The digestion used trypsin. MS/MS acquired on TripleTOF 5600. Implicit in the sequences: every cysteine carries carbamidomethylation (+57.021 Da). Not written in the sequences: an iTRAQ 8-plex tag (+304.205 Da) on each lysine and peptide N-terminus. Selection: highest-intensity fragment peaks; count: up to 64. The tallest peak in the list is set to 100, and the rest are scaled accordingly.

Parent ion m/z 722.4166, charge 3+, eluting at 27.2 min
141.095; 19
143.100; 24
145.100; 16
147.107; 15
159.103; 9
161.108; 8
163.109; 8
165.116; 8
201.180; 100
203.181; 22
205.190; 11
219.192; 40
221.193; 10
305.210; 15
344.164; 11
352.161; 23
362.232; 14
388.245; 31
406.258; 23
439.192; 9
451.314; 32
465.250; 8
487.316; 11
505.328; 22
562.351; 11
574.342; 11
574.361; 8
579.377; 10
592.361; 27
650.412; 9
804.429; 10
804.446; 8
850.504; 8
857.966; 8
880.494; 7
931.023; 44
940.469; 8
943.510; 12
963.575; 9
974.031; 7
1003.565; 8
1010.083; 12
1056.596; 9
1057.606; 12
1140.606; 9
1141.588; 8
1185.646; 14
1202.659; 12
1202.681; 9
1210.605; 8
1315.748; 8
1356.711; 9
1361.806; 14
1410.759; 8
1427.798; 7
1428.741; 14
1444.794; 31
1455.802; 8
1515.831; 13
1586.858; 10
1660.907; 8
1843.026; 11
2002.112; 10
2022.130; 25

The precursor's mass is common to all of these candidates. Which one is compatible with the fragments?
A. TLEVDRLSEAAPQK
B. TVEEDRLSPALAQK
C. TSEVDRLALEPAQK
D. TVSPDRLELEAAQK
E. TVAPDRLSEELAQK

Candidate D: TVSPDRLELEAAQK.

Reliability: 0.99
Fragment ions:
305.210  cleaved tag
406.258  b1+
451.314  y1+
487.316  b2-H2O+
505.328  b2+
562.351  y2-NH3+
574.342  b3-H2O+
579.377  y2+
592.361  b3+
650.412  y3+
804.446  b5+
850.504  y5+
857.966  b13++
880.494  y13++
943.510  b6-NH3+
963.575  y6+
1056.596  b7-NH3+
1057.606  b7-NH3+ isotope
1185.646  b8-NH3+
1202.659  b8+
1315.748  b9+
1361.806  y9+
1444.794  b10+
1515.831  b11+
1586.858  b12+
1660.907  y12+